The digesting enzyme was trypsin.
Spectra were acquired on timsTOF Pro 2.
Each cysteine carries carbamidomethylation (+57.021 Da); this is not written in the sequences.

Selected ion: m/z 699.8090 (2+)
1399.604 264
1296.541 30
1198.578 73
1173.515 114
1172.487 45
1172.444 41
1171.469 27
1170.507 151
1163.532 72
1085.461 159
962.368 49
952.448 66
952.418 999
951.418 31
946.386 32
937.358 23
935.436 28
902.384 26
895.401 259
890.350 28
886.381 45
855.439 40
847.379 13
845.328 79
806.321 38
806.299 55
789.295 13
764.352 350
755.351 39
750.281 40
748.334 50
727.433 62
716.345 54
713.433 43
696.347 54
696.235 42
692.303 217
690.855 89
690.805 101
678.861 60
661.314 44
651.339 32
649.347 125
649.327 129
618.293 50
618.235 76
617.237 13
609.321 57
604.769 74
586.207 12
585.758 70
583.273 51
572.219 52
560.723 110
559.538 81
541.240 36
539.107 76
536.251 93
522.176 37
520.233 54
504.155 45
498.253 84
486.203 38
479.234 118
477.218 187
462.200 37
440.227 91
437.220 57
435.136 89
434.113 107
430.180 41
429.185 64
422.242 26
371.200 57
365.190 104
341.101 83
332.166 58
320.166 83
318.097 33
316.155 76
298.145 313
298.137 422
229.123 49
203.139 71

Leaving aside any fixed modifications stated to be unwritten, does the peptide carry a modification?
Yes: deamidation on N1 and deamidation on N7.

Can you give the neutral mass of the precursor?
Take the m/z, subtract 1.00728, multiply what remains by 2, and you get 1397.603 Da.

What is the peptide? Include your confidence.
N(deam)LSMGMN(deam)LGNMSK [almost certain]

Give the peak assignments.
y3 at 365.190; y4 at 479.234; y5 at 536.251; y6 at 649.327; y7 at 764.352; y8 at 895.401; y9 at 952.418; y11 at 1170.507; y11++ at 585.758; b3 at 316.155; b7 at 750.281; y4-NH3 at 462.200; b3-H2O at 298.137; b4-H2O at 429.185; b5-H2O at 486.203; b6-H2O at 617.237; b6-NH3 at 618.235; b9-H2O at 902.384; precursor-H2O++ at 690.805; internal-LSM at 332.166; internal-MGMN(deam) at 435.136